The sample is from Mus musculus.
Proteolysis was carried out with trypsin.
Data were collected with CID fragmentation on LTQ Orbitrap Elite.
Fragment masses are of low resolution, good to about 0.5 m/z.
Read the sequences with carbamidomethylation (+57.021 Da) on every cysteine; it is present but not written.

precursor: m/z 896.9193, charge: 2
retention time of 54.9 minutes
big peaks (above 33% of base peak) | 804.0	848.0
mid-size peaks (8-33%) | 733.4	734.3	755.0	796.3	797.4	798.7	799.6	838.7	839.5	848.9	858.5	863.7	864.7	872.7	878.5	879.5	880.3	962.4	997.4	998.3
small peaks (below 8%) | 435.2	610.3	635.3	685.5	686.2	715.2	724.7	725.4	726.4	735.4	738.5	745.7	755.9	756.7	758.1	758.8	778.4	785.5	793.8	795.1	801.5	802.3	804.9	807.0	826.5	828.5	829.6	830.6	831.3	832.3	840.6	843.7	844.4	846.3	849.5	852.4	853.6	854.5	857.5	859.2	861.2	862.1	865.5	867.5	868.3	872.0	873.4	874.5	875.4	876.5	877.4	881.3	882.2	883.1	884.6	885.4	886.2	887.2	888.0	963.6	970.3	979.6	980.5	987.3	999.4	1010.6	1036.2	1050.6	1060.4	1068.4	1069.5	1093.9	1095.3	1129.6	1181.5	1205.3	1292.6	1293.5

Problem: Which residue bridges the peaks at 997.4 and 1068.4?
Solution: A residue mass of 71.0, that of alanine (A), matches the observed gap of 71.0.

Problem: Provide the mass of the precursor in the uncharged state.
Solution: Take the m/z, subtract 1.00728, multiply what remains by 2, and you get 1791.824 Da.

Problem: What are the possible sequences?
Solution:
* ADPTVQLAPS[Phospho]PPKS[Phospho]PK [firm]

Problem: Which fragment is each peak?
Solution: 635.3 y6-H3PO4; 725.4 b7; 733.4 y6; 734.3 y6 isotope; 755.0 y14-H3PO4++; 778.4 b8-H2O; 796.3 b8; 797.4 b8 isotope; 804.0 y14++; 848.0 prec-H3PO4++; 875.4 b9-H2O; 962.4 b10-H3PO4; 963.6 b10-H3PO4 isotope; 970.3 y9-H3PO4; 997.4 y8; 998.3 y8 isotope; 1060.4 b10; 1068.4 y9; 1069.5 y9 isotope; 1181.5 y10

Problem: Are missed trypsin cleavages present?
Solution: 1, namely after K13.

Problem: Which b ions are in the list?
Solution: b7, b8 and b10.

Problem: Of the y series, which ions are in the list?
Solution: y6, y8, y9, y10 and y14.

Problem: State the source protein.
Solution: Protein piccolo (Pclo, Q9QYX7), residues 3536 to 3551.